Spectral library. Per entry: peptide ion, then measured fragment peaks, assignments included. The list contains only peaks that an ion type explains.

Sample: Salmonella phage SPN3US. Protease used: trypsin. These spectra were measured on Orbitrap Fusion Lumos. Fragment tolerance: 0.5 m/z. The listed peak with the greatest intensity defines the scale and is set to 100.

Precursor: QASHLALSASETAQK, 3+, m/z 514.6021
129.12	52	y1-H2O
147.06	62	y1
258.13	33	y2-NH3
269.15	39	b5^2 or b3-H2O
346.16	28	y3
406.19	47	b4-H2O
447.25	59	y4
520.23	44	b5-NH3
576.24	38	y5
591.20	93	b6-NH3
608.30	45	b6
663.29	100	y6
704.37	28	b7-NH3
734.24	46	y7
821.42	86	y8
934.47	29	y9
Confidence: confident, 99%

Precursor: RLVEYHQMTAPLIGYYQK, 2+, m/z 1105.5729
129.08	85	a1 or y1-H2O
136.13	33	imm(Y)
147.04	42	y1
438.16	33	y3
615.36	51	b10^2
658.27	91	y5
661.24	35	b5
720.34	63	b12^2
771.32	32	y6
805.47	100	b14^2
926.49	37	b7
981.37	67	y8
1052.75	40	y9
1096.60	57	prec-H2O^2
1229.44	47	b10
Confidence: confident, 99%

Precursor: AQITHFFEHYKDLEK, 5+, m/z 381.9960
110.29	100	imm(H)
120.21	69	imm(F)
129.19	92	y1-H2O
136.17	36	imm(Y)
147.20	43	y1
183.16	15	b2-NH3
195.17	25	y3^2
200.25	14	b2
258.17	26	y2-H2O
276.21	15	y2
285.18	13	a3
386.20	20	a4
389.28	25	y3
414.19	15	b4
466.88	23	y7^2
498.35	30	y11^3
504.25	22	y4
532.11	19	y12^3
605.03	20	y9^2
632.35	21	y5
678.52	30	y10^2
795.35	17	y6
Confidence: confident, 99%